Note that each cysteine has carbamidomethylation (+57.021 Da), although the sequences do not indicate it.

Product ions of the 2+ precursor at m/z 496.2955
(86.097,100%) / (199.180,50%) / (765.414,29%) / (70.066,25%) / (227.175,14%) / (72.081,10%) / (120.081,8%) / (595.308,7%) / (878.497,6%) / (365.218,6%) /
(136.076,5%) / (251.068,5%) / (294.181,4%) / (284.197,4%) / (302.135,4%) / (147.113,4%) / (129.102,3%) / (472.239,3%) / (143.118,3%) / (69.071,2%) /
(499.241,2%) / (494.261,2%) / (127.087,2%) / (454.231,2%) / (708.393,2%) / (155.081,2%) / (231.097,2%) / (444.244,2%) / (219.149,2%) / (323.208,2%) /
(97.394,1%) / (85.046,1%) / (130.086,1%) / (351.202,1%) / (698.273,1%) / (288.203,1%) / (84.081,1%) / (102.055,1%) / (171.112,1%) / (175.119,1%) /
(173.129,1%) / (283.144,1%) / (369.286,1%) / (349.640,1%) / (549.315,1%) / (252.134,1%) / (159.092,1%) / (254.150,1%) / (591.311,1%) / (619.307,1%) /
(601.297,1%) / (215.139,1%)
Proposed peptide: ILGITEAFK
Estimated probability: 0.99
Elemental formula: C47H78N10O13 | Theoretical neutral mass: 990.5750 Da | Backbone bonds with an ion: 8 of 8 | From protein: Aspartate aminotransferase (PLOB_00025903, A0ABN8RS65) | Residues: 75-83 | Species: Porites lobata | Precursor neutral mass: 990.576 Da | Residues the ladder does not order: none
Labelled peaks:
147.113 → y1 +K
294.181 → y2 +F
365.218 → y3 +A
494.261 → y4 +E
595.308 → y5 +T
708.393 → y6 +I
765.414 → y7 +G
878.497 → y8 +L
227.175 → b2 +IL
284.197 → b3 +G
129.102 → y1-H2O
130.086 → y1-NH3
199.180 → a2
143.118 → int. LG-CO
171.112 → int. LG
215.139 → int. IT
231.097 → int. TE
302.135 → int. TEA
84.081 → imm. K-NH3
86.097 → imm. L/I
102.055 → imm. E
120.081 → imm. F

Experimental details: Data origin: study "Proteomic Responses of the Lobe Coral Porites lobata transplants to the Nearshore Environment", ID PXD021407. The sample comes from Porites lobata. Sample conditions: material: coral fragment; extract: host S9 post-mitochondrial protein fraction, tryptic digest. The proteins were cleaved with trypsin. Spectra were recorded on Q Exactive using HCD fragmentation.